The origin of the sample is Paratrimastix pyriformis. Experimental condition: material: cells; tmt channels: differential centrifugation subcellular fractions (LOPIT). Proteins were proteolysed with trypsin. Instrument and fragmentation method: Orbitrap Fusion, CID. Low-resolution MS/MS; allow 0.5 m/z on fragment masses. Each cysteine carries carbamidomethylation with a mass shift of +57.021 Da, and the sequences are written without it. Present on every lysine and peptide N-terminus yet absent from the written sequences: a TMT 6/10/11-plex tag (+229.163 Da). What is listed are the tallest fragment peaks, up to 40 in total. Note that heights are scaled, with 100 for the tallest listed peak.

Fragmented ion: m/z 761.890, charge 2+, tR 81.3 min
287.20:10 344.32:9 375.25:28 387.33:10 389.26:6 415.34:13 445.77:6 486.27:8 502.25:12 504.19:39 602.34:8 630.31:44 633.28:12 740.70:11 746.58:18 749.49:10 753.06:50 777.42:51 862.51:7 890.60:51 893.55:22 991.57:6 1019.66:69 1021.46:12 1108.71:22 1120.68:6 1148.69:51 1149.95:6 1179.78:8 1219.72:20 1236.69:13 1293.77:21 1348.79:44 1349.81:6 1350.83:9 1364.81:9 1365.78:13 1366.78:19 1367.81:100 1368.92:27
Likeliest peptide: GGASQFIEEAER
ID confidence: 0.99
Could also be: none
Modifications: only the fixed ones; Share of listed intensity explained: 74%; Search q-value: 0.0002; Protein: T-complex protein 1 subunit eta (PAPYR_10108, A0ABQ8U6R9); Protein positions: 354-365; Taxon: Paratrimastix pyriformis; Neutral mass: 1521.765 Da; Residues the ladder does not order: none
Ions assigned:
287.20: b1 or y2-NH3
344.32: b2
375.25: y3
387.33: a3
415.34: b3
486.27: y4-H2O
502.25: b4 or y8-H2O^2
504.19: y4
602.34: a5
630.31: b5
633.28: y5
746.58: y6
749.49: a6
753.06: prec-H2O^2
777.42: b6
862.51: a7
890.60: b7
893.55: y7
991.57: a8
1019.66: b8
1021.46: y8
1108.71: y9
1120.68: a9
1148.69: b9
1179.78: y10
1219.72: b10
1236.69: y11
1348.79: b11
1349.81: b11 iso1